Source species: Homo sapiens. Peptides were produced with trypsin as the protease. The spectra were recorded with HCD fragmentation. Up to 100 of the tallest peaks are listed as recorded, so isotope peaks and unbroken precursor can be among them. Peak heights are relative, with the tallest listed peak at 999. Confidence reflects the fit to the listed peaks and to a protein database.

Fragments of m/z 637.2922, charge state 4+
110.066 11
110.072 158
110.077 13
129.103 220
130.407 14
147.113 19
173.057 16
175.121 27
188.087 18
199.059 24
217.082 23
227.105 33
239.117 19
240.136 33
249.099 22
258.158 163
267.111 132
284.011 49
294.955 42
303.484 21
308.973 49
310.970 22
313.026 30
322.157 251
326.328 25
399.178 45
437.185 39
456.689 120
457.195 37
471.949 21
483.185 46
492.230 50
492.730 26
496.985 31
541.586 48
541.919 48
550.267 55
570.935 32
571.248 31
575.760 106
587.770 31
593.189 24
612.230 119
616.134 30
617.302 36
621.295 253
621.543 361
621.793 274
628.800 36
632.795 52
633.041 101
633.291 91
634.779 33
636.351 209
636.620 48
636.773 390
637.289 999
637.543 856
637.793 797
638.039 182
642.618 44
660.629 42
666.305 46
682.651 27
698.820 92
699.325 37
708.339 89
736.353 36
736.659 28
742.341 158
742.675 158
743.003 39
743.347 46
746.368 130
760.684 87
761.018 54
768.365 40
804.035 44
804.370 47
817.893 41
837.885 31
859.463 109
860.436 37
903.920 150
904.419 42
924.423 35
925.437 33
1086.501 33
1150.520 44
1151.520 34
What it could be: {"HESEEKGDVEQKPESESALDM[Oxidation]R": 0.99}
Chemical formula: C102H164N30O44S; Theoretical neutral mass: 2545.1238 Da; Precursor error: +6.2 ppm; Matched intensity: 67%; Bonds covered: 16 of 21; Source protein: Probable E3 ubiquitin-protein ligase HERC1 (HERC1, Q15751); Residues whose order the peaks leave open: H1-E2, S3-E4, E10-Q11, P13-E14, S15-E16
Fragment matches: 637.289 p^4+, 637.543 p^4+ 13C, 637.793 p^4+ 13C2, 621.295 y5, 322.157 y2, 638.039 p^4+ 13C3, 258.158 y2-CH4SO, 742.675 b20^3+ 13C, 110.072 imm(H), 742.341 b20^3+, 903.920 y16^2+, 267.111 b2, 456.689 b8^2+, 612.230 b5, 575.760 y10^2+, 633.041 p-NH3^4+, 698.820 b12^2+, 633.291 p-NH3^4+ 13C, 708.339 y6, 760.684 y20^3+, 550.267 y4, 761.018 y20^3+ 13C, 632.795 p-H2O^4+, 541.919 b14^3+ 13C, 541.586 b14^3+, 483.185 b4, 666.305 b18^3+, 399.178 b7^2+, 642.618 b17^3+, 1150.520 y10, 904.419 y16^2+ 13C, 817.893 y14^2+, 768.365 y13^2+, 437.185 y3, 699.325 b12^2+ 13C, 924.423 y8, 1151.520 y10 13C, 634.779 b11^2+, 227.105 PE internal, 175.121 y1, 217.082 ES internal, 249.099 b2-H2O, 239.117 a2, 173.057 GD internal